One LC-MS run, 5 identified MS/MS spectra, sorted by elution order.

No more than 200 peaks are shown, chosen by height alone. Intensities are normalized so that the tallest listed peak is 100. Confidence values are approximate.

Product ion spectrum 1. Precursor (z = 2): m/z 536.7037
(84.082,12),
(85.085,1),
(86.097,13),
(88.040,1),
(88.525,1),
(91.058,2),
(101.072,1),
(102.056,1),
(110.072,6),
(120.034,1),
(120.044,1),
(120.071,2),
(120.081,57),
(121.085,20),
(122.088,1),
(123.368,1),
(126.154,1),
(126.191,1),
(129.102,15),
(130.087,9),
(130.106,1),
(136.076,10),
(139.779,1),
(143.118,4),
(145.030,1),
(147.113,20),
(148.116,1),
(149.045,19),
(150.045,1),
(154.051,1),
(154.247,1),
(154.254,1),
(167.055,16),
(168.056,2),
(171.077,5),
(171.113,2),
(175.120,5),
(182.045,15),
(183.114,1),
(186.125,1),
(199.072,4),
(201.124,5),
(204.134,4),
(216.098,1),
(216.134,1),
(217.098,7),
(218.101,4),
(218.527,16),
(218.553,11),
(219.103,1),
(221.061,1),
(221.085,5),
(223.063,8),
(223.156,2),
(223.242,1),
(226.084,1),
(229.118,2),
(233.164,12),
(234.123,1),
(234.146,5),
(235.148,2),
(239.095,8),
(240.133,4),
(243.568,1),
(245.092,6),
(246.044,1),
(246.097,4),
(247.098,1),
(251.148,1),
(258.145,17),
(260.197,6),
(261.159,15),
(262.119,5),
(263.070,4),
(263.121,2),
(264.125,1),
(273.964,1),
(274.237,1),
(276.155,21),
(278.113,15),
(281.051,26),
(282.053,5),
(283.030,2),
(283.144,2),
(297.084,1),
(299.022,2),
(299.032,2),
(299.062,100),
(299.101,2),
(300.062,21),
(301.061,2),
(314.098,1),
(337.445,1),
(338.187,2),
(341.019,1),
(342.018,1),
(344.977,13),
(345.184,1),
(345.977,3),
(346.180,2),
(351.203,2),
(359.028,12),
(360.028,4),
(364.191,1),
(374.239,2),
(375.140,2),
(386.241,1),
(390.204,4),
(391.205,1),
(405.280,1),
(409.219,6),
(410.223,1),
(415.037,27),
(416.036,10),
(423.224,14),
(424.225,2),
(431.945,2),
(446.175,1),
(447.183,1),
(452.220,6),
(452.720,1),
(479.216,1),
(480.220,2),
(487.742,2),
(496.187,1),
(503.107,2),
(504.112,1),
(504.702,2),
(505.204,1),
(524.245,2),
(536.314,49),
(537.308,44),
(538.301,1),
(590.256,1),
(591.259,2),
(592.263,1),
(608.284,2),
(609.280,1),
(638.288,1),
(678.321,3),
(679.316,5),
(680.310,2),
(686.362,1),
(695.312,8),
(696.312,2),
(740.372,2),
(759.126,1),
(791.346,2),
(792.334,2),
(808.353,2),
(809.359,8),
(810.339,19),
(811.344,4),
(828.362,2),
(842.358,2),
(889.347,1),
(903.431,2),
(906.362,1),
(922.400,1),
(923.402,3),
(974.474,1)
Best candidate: DM(ox)DGNDAYR
Reliability: fairly confident, 90%
Precursor neutral mass: 1071.393 Da
Explained peaks:
mz,ion
810.339,y(7)
136.076,immonium Y
695.312,y(6)
409.219,y(3)
175.120,y(1)
811.344,y(7) iso1
263.070,b(2)
199.072,b(2)-CH4SO
524.245,y(4)
504.702,precursor-CH4SO(2+)
696.312,y(6) iso1
338.187,y(2)
792.334,y(7)-H2O
88.040,a(1)
638.288,y(5)
505.204,precursor-CH4SO(2+) iso1
410.223,y(3) iso1
314.098,b(3)-CH4SO

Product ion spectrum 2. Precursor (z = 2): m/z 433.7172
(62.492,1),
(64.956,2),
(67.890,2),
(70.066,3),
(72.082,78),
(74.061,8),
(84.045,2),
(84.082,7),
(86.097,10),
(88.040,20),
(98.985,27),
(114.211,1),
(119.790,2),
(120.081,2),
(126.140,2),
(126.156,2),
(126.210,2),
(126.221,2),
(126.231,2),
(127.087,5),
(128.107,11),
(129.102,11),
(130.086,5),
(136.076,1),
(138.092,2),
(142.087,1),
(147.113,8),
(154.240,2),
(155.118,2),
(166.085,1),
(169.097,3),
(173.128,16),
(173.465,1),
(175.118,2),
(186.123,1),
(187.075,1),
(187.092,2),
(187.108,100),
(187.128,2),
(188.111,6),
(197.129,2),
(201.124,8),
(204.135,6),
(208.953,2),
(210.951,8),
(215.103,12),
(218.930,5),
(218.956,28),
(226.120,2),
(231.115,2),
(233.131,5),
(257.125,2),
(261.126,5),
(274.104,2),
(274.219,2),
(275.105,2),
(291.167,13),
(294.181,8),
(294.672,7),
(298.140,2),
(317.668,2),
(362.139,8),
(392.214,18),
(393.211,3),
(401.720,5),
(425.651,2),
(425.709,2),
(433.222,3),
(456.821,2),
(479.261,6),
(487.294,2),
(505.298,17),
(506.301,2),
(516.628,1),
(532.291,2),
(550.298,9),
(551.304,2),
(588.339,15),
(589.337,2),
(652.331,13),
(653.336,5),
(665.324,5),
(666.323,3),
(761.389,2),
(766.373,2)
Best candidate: DVM(ox)LTSGK
Reliability: confident, 99%
Precursor neutral mass: 865.420 Da
Explained peaks:
mz,ion
187.108,a(2)
72.082,immonium V
88.040,a(1)
392.214,y(4)
505.298,y(5)
588.339,y(6)-CH4SO
291.167,y(3)
652.331,y(6)
215.103,b(2)
129.102,y(1)-H2O
86.097,immonium L/I
74.061,immonium T
147.113,y(1)
362.139,b(3)
84.082,immonium K-NH3
204.135,y(2)
188.111,a(2) iso1
653.336,y(6) iso1
261.126,M(ox)L internal
401.720,precursor-CH4SO(2+)
130.086,y(1)-NH3
233.131,M(ox)L-CO internal
589.337,y(6)-CH4SO iso1
298.140,b(3)-CH4SO
506.301,y(5) iso1
317.668,y(6)-H2O(2+)
186.123,y(2)-H2O
Probable co-eluting peptide: VTDAGQFK (2+), giving b(2) 201.124, y(2) 294.181, y(4) 479.261, y(5) 550.298, y(6) 665.324, y(7) 766.373

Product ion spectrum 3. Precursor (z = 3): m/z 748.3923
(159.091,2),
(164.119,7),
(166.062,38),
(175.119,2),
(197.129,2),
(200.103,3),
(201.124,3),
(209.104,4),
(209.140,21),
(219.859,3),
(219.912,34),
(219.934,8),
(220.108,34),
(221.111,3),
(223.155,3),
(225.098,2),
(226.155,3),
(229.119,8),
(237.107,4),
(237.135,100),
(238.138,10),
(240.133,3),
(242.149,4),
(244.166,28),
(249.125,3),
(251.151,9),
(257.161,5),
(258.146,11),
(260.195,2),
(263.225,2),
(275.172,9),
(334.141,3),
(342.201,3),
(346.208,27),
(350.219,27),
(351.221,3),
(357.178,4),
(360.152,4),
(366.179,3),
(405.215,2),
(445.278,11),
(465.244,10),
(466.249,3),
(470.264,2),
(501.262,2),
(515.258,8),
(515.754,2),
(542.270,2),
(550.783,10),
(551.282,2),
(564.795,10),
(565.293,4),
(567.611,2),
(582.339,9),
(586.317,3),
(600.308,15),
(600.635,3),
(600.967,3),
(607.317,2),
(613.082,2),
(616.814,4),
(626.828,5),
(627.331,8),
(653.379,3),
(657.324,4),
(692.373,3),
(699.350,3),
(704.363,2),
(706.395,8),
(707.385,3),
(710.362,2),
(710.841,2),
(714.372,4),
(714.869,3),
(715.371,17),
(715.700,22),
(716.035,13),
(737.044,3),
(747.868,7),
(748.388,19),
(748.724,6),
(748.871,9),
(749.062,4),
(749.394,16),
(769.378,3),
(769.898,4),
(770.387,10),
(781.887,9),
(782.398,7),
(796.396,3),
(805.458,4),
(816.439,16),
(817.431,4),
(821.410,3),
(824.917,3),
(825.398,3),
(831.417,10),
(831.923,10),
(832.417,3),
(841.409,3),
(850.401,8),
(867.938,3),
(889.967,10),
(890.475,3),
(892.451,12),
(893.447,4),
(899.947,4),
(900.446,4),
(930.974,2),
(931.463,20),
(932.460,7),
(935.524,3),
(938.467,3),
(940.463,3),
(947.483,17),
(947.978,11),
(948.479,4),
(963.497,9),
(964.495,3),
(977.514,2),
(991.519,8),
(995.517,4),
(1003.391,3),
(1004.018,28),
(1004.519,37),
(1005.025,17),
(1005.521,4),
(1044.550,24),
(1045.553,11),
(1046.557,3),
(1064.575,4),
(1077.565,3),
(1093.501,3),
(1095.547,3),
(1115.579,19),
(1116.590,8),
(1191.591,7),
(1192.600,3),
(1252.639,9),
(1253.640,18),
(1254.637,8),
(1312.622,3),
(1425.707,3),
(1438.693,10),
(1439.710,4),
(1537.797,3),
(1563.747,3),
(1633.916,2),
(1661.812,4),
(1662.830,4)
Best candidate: VHLDIQVGEHAIDYAHVAQK
Reliability: confident, 99%
Precursor neutral mass: 2242.155 Da
Explained peaks:
mz,ion
237.135,b(2)
1004.519,y(18)(2+) iso1
1004.018,y(18)(2+)
346.208,y(3)
350.219,b(3)
1044.550,y(9)
715.700,y(19)(3+) iso1
209.140,a(2)
931.463,y(8)
748.388,precursor(3+)
1115.579,y(10)
715.371,y(19)(3+)
947.483,y(17)(2+)
1005.025,y(18)(2+) iso2
816.439,y(7)
600.308,b(11)(2+)
716.035,y(19)(3+) iso2
445.278,y(4)
947.978,y(17)(2+) iso1
258.146,y(2)-NH3
1045.553,y(9) iso1
1438.693,y(13)
564.795,b(10)(2+)
889.967,y(16)(2+)
831.417,b(15)(2+)
831.923,b(15)(2+) iso1
238.138,b(2) iso1
465.244,b(4)
582.339,y(5)
251.151,HL internal
1252.639,y(11)
275.172,y(2)
991.519,b(9)
706.395,b(6)
1116.590,y(10) iso1
229.119,LD internal
932.460,y(8) iso1
748.724,precursor(3+) iso1
626.828,y(11)(2+)
257.161,y(2)-H2O
899.947,b(16)(2+)
995.517,y(18)-NH3(2+)
1661.812,b(15)
948.479,y(17)(2+) iso2
1005.521,y(18)(2+) iso3
357.178,DIQ internal
749.062,precursor(3+) iso2
900.446,b(16)(2+) iso1
209.104,HA internal
805.458,b(7)
242.149,IQ internal
565.293,b(10)(2+) iso1
714.372,b(13)(2+)
938.467,y(17)-H2O(2+)
201.124,LD-CO internal
223.155,HL-CO internal
1537.797,y(14)
890.475,y(16)(2+) iso1
653.379,y(6)
769.378,y(14)(2+)
714.869,b(13)(2+) iso1
1046.557,y(9) iso2
366.179,HLD internal
200.103,AQ internal
351.221,b(3) iso1
342.201,LDI internal
466.249,b(4) iso1
940.463,b(17)-H2O(2+)
824.917,y(15)-NH3(2+)
470.264,LDIQ internal
710.841,y(13)-H2O(2+)

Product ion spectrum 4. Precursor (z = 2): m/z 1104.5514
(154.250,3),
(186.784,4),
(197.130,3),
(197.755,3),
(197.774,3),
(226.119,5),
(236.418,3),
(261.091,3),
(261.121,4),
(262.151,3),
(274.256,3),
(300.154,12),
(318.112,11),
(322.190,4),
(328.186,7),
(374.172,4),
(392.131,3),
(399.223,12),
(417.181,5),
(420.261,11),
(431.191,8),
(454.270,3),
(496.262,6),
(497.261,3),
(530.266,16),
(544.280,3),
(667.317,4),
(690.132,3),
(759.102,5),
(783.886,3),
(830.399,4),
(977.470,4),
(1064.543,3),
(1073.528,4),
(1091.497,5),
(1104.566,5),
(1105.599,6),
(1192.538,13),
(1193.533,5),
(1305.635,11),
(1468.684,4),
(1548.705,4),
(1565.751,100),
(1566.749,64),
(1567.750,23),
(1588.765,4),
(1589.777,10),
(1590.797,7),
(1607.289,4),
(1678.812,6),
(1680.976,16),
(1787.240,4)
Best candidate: VLDAMLPYLTNFYGNPHSR
Reliability: confident, 99%
Precursor neutral mass: 2207.088 Da
Explained peaks:
mz,ion
1565.751,y(13)
1566.749,y(13) iso1
1567.750,y(13) iso2
530.266,b(5)
1192.538,y(10)
399.223,b(4)
300.154,LDA internal
318.112,DAM internal
1305.635,y(11)
328.186,b(3)
1678.812,y(14)
496.262,y(4)
1091.497,y(9)
1193.533,y(10) iso1
1468.684,y(12)
261.121,PY internal
830.399,y(7)
667.317,y(6)
977.470,y(8)
1548.705,y(13)-NH3
497.261,y(4) iso1
262.151,y(2)

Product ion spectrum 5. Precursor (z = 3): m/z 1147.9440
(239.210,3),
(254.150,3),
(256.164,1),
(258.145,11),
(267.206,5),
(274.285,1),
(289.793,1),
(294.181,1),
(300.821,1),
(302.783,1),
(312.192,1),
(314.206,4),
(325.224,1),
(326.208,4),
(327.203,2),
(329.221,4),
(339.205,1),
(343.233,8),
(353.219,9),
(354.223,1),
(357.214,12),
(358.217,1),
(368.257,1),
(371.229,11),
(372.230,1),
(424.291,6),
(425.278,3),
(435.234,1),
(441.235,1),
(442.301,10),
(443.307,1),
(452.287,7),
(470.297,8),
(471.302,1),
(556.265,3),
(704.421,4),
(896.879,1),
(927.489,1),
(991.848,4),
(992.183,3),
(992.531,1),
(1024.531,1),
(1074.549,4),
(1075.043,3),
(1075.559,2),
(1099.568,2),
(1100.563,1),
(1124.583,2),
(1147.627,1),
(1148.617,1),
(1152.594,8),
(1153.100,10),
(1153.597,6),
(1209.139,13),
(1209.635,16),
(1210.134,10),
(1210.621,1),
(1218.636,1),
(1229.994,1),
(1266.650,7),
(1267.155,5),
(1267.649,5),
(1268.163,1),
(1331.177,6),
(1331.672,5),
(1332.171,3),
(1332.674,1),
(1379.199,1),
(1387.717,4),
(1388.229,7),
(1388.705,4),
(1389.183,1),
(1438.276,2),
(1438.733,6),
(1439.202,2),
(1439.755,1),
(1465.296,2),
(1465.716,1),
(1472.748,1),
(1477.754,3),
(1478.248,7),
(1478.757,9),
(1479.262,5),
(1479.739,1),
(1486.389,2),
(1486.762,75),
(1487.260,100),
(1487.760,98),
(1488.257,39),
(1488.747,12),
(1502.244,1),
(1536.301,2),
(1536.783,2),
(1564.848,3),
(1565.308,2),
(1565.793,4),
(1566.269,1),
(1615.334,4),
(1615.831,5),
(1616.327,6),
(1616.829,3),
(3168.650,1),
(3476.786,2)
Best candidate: VLTGVPTLEDLGVTLTTMEQQVPWELRPYR
Reliability: fairly confident, 90%
Precursor neutral mass: 3440.810 Da
Explained peaks:
mz,ion
1487.260,y(25)(2+) iso1
1487.760,y(25)(2+) iso2
1486.762,y(25)(2+)
1488.257,y(25)(2+) iso3
1209.635,y(20)(2+) iso1
1209.139,y(20)(2+)
371.229,b(4)
258.145,TGV internal
442.301,a(5)
1210.134,y(20)(2+) iso2
1153.100,y(19)(2+) iso1
353.219,b(4)-H2O
1478.757,y(25)-NH3(2+) iso1
470.297,b(5)
343.233,a(4)
1152.594,y(19)(2+)
452.287,b(5)-H2O
1388.229,y(23)(2+) iso1
1478.248,y(25)-NH3(2+)
1266.650,y(21)(2+)
1331.177,y(22)(2+)
1616.327,y(28)(2+) iso2
1153.597,y(19)(2+) iso2
1331.672,y(22)(2+) iso1
1267.155,y(21)(2+) iso1
1267.649,y(21)(2+) iso2
1615.831,y(28)(2+) iso1
1479.262,y(25)-NH3(2+) iso2
1615.334,y(28)(2+)
1074.549,y(17)(2+)
1387.717,y(23)(2+)
704.421,y(5)
314.206,b(3)
1477.754,y(25)-H2O(2+)
1332.171,y(22)(2+) iso2
254.150,GVP internal
1616.829,y(28)(2+) iso3
556.265,PTLED internal
1075.043,y(17)(2+) iso1
1099.568,y(8)-NH3
1536.301,y(26)(2+)
435.234,y(3)
1332.674,y(22)(2+) iso3
1100.563,y(8)-NH3 iso1
443.307,a(5) iso1
354.223,b(4)-H2O iso1
471.302,b(5) iso1
312.192,PTL internal
372.230,b(4) iso1
1379.199,y(23)-NH3(2+)
294.181,PTL-H2O internal
441.235,PTLE internal

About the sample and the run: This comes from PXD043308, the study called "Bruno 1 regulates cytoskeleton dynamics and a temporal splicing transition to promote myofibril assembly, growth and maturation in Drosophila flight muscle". Species of origin: Drosophila melanogaster. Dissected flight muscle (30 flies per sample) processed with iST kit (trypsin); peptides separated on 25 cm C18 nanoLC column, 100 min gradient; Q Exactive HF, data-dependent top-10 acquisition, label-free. The proteins had been digested by trypsin. Fragment spectra were generated by HCD and measured on Q Exactive HF.